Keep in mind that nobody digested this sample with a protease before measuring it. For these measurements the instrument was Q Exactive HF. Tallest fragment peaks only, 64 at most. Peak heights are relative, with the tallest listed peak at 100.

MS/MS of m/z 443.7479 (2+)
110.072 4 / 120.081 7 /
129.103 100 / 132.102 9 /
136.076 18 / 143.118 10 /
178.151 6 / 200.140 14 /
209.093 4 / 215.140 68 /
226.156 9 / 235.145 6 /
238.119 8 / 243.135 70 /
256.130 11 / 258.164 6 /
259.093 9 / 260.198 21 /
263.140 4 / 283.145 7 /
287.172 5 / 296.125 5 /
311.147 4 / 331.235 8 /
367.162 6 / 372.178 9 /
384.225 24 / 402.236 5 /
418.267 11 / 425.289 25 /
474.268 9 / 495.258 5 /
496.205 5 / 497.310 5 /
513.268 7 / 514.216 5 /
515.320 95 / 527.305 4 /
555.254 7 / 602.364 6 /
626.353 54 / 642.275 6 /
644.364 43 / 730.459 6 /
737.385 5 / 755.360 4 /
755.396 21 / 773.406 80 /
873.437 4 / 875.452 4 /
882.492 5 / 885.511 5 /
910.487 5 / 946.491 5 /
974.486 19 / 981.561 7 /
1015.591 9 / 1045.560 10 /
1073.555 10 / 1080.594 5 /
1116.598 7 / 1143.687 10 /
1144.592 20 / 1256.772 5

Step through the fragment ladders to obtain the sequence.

In neutral form, the 2+ precursor at m/z 443.7479 has a mass of 885.481 Da.

y ladder, read from the C-terminal end, beginning with water plus a proton (19.018):
y1 132.102: +113.084 = L/I
y2 260.198: +128.096 = K
y3 331.235: +71.037 = A
y4 418.267: +87.032 = S
y5 515.320: +97.053 = P
y6 644.364: +129.044 = E
y7 773.406: +129.042 = E
Final y -> MH+: 113.08 = L/I

Stepping through the b ions from the N-terminus, beginning from a proton (1.007):
b2 243.135: +242.128 = a gap, perhaps E + L/I, or K + N
b3 372.178: +129.043 = E
b? 755.396: +383.218 = residues left unassigned
Interval from the last b ion to the full peptide (MH+ less H2O): 113.08 = L/I

We match the spectrum to IEEPSAKI, calculated mass 885.481 Da. The masses do not tell L from I, so that choice is not read from the ladders.

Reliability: 0.98
Ion assignments: 132.102 = y1 +I; 260.198 = y2 +K; 331.235 = y3 +A; 418.267 = y4 +S; 515.320 = y5 +P; 258.164 = y5^2; 644.364 = y6 +E; 773.406 = y7 +E; 243.135 = b2 +IE; 372.178 = b3 +E; 755.396 = b7; 497.310 = y5-H2O; 626.353 = y6-H2O; 737.385 = b7-H2O; 215.140 = a2; 200.140 = internal AK; 238.119 = internal PSA-H2O; 256.130 = internal PSA; 259.093 = internal EE; 287.172 = internal SAK; 384.225 = internal PSAK